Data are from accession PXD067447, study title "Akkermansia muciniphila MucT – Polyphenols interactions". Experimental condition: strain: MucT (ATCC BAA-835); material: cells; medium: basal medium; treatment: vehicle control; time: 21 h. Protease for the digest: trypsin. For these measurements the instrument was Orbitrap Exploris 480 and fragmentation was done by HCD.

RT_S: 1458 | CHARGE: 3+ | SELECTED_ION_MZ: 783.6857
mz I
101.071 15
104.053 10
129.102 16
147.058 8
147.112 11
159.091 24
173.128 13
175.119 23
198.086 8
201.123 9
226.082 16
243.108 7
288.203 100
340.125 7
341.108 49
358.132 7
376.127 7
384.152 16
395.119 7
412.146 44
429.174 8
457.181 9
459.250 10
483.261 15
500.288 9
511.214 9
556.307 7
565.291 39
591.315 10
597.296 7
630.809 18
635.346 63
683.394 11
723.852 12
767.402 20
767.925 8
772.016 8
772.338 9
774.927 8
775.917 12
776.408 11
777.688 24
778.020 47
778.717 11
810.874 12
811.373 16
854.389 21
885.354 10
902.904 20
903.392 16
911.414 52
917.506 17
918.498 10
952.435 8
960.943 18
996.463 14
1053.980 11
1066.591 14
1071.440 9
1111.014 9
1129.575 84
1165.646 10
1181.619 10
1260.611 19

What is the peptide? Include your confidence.
1. QNDAVNSC[+71.0371]WMPDSHRLNYK - highly likely, 90%

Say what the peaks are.
a1 101.07, imm M 104.05, y1-H2O 129.10, y1 147.11, imm W 159.09, b2-NH3 226.08, b2 243.11, b3-H2O 340.13, b3-NH3 341.11, b3 358.13, internal NSC[+71.0371] 376.13, b4-NH3 412.15, b4 429.17, y7 2+ 459.25, b5-NH3 511.21, y9 2+ 565.29, y10 2+ 630.81, y11 2+ 723.85, precursor-H2O 3+ 777.69, precursor-NH3 3+ 778.02, y12 2+ 810.87, y12 2+ isotope 811.37, y13 2+ 854.39, b8-H2O 885.35, y14-NH3 2+ 902.90, y14 2+ 911.41, y7 917.51, y15-NH3 2+ 952.44, y15 2+ 960.94, y16 2+ 996.46, y17 2+ 1053.98, b9-H2O 1071.44, y9 1129.58, y10 1260.61

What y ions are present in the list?
y1, y7, y9, y10, y11, y12, y13, y14, y15, y16 and y17.